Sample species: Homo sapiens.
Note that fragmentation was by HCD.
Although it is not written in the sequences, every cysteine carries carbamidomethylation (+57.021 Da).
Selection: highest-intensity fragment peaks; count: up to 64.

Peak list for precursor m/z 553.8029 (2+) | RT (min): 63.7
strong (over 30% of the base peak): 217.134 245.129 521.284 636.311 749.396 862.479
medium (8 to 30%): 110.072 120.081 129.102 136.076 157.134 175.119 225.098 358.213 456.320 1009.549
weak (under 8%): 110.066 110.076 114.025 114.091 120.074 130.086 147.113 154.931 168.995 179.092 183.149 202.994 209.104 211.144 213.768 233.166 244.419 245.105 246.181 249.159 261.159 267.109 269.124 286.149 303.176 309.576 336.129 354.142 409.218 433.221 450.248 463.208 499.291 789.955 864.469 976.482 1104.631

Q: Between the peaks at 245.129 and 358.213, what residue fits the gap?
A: The difference is 113.084, which corresponds to leucine or isoleucine (L/I), residue mass 113.084.

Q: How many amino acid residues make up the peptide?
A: It contains 9 residues.

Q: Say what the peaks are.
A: [(175.119, "y1 +R"), (303.176, "y2 +Q"), (450.248, "y3 +F"), (521.284, "y4 +A"), (636.311, "y5 +D"), (749.396, "y6 +L"), (862.479, "y7 +I"), (1009.549, "y8 +F"), (245.129, "b2 +PF"), (358.213, "b3 +I"), (286.149, "y2-NH3"), (433.221, "y3-NH3"), (217.134, "a2"), (233.166, "internal-FI-CO"), (261.159, "internal-FI"), (120.081, "F immonium")]

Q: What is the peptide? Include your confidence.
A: PFILDAFQR
Assignment confidence: 99%